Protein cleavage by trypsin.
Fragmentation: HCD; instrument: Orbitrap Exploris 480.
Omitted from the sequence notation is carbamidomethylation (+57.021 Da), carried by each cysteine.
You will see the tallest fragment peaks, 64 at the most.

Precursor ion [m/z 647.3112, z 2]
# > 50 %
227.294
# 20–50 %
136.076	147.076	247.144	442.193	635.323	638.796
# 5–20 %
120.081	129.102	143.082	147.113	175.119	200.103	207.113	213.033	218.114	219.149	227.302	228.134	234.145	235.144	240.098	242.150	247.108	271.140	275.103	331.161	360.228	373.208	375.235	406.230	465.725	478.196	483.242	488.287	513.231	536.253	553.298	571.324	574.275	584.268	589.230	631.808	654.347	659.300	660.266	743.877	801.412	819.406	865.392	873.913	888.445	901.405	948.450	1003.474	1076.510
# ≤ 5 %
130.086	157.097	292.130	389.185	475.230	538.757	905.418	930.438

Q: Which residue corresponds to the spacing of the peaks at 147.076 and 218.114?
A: Gap of 71.038 observed, consistent with residue mass 71.037 for alanine (A).

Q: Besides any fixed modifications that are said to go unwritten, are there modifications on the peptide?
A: Yes. The peptide carries the following: oxidation on M5.

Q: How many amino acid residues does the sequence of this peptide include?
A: Residue count: 12.

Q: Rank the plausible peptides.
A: VFLQM(ox)PSEQAAG
Confidence in the match: secure
Other candidates: none in contention

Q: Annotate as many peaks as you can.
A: 120.081 Imm-F, 147.076 y2, 200.103 y3-18, 218.114 y3, 219.149 a2, 247.144 b2, 271.140 internal-QAA, 360.228 b3, 389.185 internal-LQM(ox), 442.193 internal-PSEQ, 488.287 b4, 513.231 internal-PSEQA, 536.253 internal-FLQM(ox), 571.324 b5-64, 584.268 internal-PSEQAA, 635.323 b5, 638.796 precursor-17^2, 659.300 y7, 819.406 b7, 930.438 b8-18, 948.450 b8, 1076.510 b9